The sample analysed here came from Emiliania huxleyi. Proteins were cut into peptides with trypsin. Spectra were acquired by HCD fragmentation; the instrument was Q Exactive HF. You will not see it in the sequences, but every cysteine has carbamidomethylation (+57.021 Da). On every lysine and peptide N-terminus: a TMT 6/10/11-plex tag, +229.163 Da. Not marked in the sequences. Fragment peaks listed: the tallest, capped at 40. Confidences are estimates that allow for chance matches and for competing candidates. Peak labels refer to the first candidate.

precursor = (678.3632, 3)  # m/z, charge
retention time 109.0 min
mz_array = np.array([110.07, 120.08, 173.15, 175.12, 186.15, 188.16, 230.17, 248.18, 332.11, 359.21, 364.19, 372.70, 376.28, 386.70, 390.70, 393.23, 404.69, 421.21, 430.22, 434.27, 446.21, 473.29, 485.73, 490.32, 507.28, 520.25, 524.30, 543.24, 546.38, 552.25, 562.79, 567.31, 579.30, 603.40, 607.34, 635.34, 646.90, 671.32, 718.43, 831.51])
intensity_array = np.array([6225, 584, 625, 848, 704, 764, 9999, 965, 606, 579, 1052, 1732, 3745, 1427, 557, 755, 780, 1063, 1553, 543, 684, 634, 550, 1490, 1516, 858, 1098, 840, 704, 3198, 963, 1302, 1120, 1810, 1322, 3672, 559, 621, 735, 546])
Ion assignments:
- 376.28: y1
- 490.32: y2
- 603.40: y3
- 718.43: y4
- 831.51: y5
- 393.23: b1
- 507.28: b2
- 635.34: b3
- 386.70: b4++
- 430.22: b5++
- 552.25: b7++
- 473.29: y2-NH3
- 421.21: b5-H2O++
- 485.73: b6-H2O++
- 543.24: b7-H2O++
- 607.34: a3
- 332.11: SED internal
- 110.07: H immonium
- 230.17: intact tag
Matches:
#1 YNQHSEDVLDLNK | 99%
Molecular formula: C83[13C]8H143N21[15N]2O29
Calculated mass: 2032.0631 Da
Mass error: +2.3 ppm
Share of listed intensity explained: 70%
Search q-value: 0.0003
Source protein: ABC transporter protein (EMIHUDRAFT_68429, R1CZ91)
Location: 378-390
Neutral mass: 2032.068 Da